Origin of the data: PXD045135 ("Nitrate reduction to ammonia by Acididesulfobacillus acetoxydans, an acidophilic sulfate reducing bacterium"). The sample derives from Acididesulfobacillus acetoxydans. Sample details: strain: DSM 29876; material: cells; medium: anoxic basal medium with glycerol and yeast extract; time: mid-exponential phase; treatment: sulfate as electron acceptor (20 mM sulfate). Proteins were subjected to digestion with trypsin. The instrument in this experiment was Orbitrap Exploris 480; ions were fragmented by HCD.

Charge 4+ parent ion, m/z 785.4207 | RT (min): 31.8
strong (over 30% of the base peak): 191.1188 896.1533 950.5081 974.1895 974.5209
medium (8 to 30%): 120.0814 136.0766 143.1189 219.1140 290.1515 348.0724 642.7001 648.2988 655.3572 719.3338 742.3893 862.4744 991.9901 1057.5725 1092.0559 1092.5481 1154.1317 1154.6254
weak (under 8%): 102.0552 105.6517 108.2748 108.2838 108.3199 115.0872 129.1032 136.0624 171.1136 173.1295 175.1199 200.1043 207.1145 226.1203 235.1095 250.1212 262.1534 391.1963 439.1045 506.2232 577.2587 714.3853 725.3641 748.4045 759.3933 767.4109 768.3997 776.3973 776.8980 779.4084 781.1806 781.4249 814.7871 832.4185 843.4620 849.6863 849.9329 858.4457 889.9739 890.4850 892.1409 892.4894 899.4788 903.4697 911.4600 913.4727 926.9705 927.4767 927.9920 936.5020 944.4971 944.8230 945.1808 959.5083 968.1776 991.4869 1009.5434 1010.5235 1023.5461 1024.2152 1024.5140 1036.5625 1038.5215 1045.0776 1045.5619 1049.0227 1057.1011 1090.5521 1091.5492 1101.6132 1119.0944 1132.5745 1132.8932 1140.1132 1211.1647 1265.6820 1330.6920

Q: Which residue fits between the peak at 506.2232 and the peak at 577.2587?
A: Peak-to-peak difference 71.0355; matches alanine (A), residue mass 71.0371.

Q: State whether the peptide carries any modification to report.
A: No reportable modification.

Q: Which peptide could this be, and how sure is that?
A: AFAYTGSTARPVLATIRPNTFAIAAADESR
Conf.: 0.99
Competing matches: none in contention

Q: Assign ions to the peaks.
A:
m/z 175.1199: y(1)
m/z 262.1534: y(2)
m/z 391.1963: y(3)
m/z 506.2232: y(4)
m/z 577.2587: y(5)
m/z 648.2988: y(6)
m/z 719.3338: y(7)
m/z 832.4185: y(8)
m/z 903.4697: y(9)
m/z 843.4620: y(24)+++
m/z 862.4744: y(25)+++
m/z 896.1533: y(26)+++
m/z 950.5081: y(27)+++
m/z 974.1895: y(28)+++
m/z 219.1140: b(2)
m/z 290.1515: b(3)
m/z 1045.0776: b(20)++
m/z 1154.1317: b(22)++
m/z 858.4457: y(16)-NH3++
m/z 1036.5625: b(20)-NH3++
m/z 191.1188: a(2)
m/z 207.1145: int. AY-CO
m/z 235.1095: int. AY
m/z 102.0552: E immonium
m/z 120.0814: F immonium
m/z 136.0766: Y immonium
m/z 974.5209: y(28)+++ iso1
m/z 1154.6254: b(22)++ iso1